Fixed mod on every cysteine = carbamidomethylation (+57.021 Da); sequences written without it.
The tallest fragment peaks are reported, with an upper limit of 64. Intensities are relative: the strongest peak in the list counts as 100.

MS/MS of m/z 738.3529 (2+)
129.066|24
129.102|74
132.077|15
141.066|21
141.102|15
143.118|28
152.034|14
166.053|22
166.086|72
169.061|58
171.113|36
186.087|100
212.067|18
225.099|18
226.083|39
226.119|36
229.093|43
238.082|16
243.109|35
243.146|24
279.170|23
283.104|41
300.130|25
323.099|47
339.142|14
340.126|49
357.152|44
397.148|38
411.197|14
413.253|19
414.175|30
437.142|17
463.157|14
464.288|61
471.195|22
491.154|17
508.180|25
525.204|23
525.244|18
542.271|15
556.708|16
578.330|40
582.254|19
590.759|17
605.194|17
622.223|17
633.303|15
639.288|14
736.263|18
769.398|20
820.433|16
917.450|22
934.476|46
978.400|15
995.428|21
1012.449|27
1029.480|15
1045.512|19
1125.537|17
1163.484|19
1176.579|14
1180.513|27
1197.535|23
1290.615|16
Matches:
#1 GQNNQNNQNKGLF [0.99]
Modified residues: none
Calculated monoisotopic mass: 1474.6913 Da
Share of listed intensity explained: 55%
Backbone bonds with an ion: 9 of 12
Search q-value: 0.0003
Measured neutral mass: 1474.691 Da
Order not shown by the fragments: G1-Q2, N7-Q8, K10-G11
Ions assigned:
143.118	int(GL-CO)
166.086	y1
169.061	b2-NH3
171.113	int(GL)
186.087	b2
229.093	int(NN)
243.109	int(QN)
243.146	int(NK)
279.170	y2
283.104	b3-NH3
300.130	b3
357.152	int(QNN)
397.148	b4-NH3
413.253	int(NKGL)
414.175	b4
464.288	y4
471.195	int(NNQN)
525.204	b5-NH3
578.330	y5
590.759	b11-NH3^2+
820.433	y7
917.450	y8-NH3
934.476	y8
1045.512	y9-NH3
1176.579	y10
1180.513	b11-NH3
1197.535	b11
1290.615	y11

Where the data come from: The sample was obtained from Caenorhabditis elegans. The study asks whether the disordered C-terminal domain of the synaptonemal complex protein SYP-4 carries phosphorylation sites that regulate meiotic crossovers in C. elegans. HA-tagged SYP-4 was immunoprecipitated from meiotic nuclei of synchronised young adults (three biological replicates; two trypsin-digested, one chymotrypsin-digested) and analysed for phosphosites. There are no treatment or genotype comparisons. Sample details: strain: syp-4::ha(ie29); gfp::cosa-1(meIs8); genotype: HA-tagged SYP-4, GFP-tagged COSA-1; material: meiotic nuclei from germline; time: young adult (48 hours after L1); medium: peptone-enriched nematode growth medium with E. coli OP50; treatment: bait: anti-HA antibody (SYP-4::HA); extract: anti-HA immunoprecipitation, in-gel digestion. For digestion, chymotrypsin was used.